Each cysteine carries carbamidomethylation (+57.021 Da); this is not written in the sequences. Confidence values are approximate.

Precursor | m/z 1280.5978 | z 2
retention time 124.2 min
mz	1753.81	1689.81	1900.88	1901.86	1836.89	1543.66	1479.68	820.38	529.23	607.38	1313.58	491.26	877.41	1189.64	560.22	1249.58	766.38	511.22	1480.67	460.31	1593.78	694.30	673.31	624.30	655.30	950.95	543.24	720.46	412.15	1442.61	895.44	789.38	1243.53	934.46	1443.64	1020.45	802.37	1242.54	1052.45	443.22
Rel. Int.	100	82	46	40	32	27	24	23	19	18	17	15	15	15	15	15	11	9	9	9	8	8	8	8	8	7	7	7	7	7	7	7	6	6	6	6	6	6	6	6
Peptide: IDGSSTVFPITEAM(+15.99)AEEFQTSQR [strong, 90%]
Formula: C109H170N28O41S | Calculated mass: 2559.1799 Da | Precursor mass error: +0.4 ppm | From protein: Phosphate-binding protein (B9G79_10625, A0A1Z3N950) | Species: Bdellovibrio bacteriovorus | Observed mass: 2559.181 Da
Identified fragments: 491.26 [y4], 543.24 [b6-H2O], 766.38 [y6], 789.38 [b8-H2O], 820.38 [y14-NH3(2+)], 877.41 [y15(2+)], 895.44 [y7], 950.95 [y16(2+)], 1242.54 [y10], 1249.58 [y11-CH4SO], 1313.58 [y11], 1442.61 [y12], 1543.66 [y13], 1689.81 [y15-CH4SO], 1753.81 [y15], 1836.89 [y16-CH4SO], 1900.88 [y16]

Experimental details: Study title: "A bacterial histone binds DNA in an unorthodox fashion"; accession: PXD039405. Sample details: organism: Bdellovibrio bacteriovorus; material: cells; extract: whole cell extract; method: Q Exactive, HCD, 120 min gradient. Protein digestion was performed with trypsin. Fragmented by HCD.